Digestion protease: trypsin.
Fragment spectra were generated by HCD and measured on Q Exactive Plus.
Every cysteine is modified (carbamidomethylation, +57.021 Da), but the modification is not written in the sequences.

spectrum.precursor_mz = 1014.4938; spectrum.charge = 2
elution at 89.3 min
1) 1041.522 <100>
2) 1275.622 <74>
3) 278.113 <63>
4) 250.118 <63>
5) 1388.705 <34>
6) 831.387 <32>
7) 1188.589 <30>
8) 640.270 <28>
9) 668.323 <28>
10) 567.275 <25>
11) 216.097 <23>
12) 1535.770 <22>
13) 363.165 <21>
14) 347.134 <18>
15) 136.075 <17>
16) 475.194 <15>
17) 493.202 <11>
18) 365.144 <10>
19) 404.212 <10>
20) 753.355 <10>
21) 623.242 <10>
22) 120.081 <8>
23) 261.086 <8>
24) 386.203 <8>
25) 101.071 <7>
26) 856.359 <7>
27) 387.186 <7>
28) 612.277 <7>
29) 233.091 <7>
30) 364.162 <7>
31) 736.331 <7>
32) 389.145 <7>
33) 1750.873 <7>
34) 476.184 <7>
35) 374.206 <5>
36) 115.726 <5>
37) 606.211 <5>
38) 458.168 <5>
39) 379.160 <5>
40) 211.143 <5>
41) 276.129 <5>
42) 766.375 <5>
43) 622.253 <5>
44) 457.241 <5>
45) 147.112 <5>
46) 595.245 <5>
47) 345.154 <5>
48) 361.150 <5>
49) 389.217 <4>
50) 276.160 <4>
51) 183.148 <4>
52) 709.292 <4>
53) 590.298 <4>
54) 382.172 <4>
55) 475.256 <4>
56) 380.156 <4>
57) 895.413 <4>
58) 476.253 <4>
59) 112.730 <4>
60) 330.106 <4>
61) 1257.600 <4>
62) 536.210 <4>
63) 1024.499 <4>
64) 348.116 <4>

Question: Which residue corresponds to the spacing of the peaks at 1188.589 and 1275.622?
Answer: The peaks are 87.033 apart, matching serine (S) with residue mass 87.032.

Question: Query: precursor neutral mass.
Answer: It comes to 2026.973 Da, via (m/z − 1.00728) × 2.

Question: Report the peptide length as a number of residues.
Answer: Number of residues: 16.

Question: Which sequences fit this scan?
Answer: NYSQFISFPIYTYQEK 99%

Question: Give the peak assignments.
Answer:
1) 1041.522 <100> y(8)
2) 1275.622 <74> y(10)
3) 278.113 <63> b(2)
4) 250.118 <63> a(2)
5) 1388.705 <34> y(11)
6) 831.387 <32> y(6)
7) 1188.589 <30> y(9)
8) 640.270 <28> b(5)
9) 668.323 <28> y(5)
10) 567.275 <25> y(4)
11) 216.097 <23> internal SQ
12) 1535.770 <22> y(12)
13) 363.165 <21> internal SQF
14) 347.134 <18> b(3)-18
15) 136.075 <17> Imm-Y
16) 475.194 <15> b(4)-18
17) 493.202 <11> b(4)
18) 365.144 <10> b(3)
19) 404.212 <10> y(3)
20) 753.355 <10> b(6)
21) 623.242 <10> b(5)-17
22) 120.081 <8> Imm-F
23) 261.086 <8> b(2)-17
24) 386.203 <8> y(3)-18
25) 101.071 <7> Imm-Q
26) 856.359 <7> unassigned
27) 387.186 <7> y(3)-17
28) 612.277 <7> a(5)
29) 233.091 <7> unassigned
30) 364.162 <7> unassigned
31) 736.331 <7> b(6)-17
32) 389.145 <7> unassigned
33) 1750.873 <7> y(14)
34) 476.184 <7> unassigned
35) 374.206 <5> internal PIY
36) 115.726 <5> unassigned
37) 606.211 <5> unassigned
38) 458.168 <5> unassigned
39) 379.160 <5> internal YSQ
40) 211.143 <5> internal PI
41) 276.129 <5> unassigned
42) 766.375 <5> internal PIYTYQ
43) 622.253 <5> unassigned
44) 457.241 <5> unassigned
45) 147.112 <5> y(1)
46) 595.245 <5> unassigned
47) 345.154 <5> internal SQF-18
48) 361.150 <5> internal YSQ-18
49) 389.217 <4> internal QFI
50) 276.160 <4> unassigned
51) 183.148 <4> internal PI-28
52) 709.292 <4> unassigned
53) 590.298 <4> unassigned
54) 382.172 <4> unassigned
55) 475.256 <4> internal PIYT
56) 380.156 <4> unassigned
57) 895.413 <4> unassigned
58) 476.253 <4> unassigned
59) 112.730 <4> unassigned
60) 330.106 <4> unassigned
61) 1257.600 <4> y(10)-18
62) 536.210 <4> unassigned
63) 1024.499 <4> y(8)-17
64) 348.116 <4> b(3)-17